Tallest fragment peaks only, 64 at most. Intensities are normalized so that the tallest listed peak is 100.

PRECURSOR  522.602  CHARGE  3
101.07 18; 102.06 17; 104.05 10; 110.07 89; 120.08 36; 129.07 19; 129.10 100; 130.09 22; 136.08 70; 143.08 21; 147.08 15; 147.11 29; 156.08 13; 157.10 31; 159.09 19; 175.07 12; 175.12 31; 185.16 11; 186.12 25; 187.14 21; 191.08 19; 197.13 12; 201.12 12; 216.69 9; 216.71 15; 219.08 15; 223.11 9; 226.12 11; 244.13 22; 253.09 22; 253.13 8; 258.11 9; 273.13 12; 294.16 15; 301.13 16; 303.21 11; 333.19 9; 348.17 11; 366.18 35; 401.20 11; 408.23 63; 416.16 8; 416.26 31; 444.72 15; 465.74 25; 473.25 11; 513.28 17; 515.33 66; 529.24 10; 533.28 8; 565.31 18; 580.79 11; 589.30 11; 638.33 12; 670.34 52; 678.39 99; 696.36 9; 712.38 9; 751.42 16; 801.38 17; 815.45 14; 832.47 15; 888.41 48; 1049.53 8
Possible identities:
1. SSTIQDQQLFDRK 99%
Molecular formula: C66H108N20O24 | Calculated mass: 1564.7845 Da | Share of listed intensity explained: 27% | Backbone bonds with an ion: 7 of 12 | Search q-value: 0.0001 | Order not fixed by the main ion series: T3-I4, D6-Q8, F10-D11
Marked peaks:
| m/z | ion |
|---|---|
| 147.11 | y1 |
| 303.21 | y2 |
| 565.31 | y4 |
| 678.39 | y5 |
| 1049.53 | y8 |
| 589.30 | y9^2 |
| 175.07 | b2 |
| 129.10 | y1-18 |
| 130.09 | y1-17 |
| 580.79 | y9-17^2 |
| 258.11 | b3-18 |
| 147.08 | a2 |
| 101.07 | immonium Q |
| 120.08 | immonium F |
Probably co-isolated: VGHLYAAWK/2 at m/z 522.79, with b2 157.10, b3 294.16, y2 333.19, y5 638.33, b7 712.38, y6 751.42

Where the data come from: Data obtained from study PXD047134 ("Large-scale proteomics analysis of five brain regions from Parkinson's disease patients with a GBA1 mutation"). The analysed material came from Homo sapiens. Recorded for this sample: material: brain tissue; clinical group: idiopathic Parkinson's disease. The peptides result from digestion with trypsin. The measurements used Q Exactive HF as the mass spectrometer and HCD for fragmentation.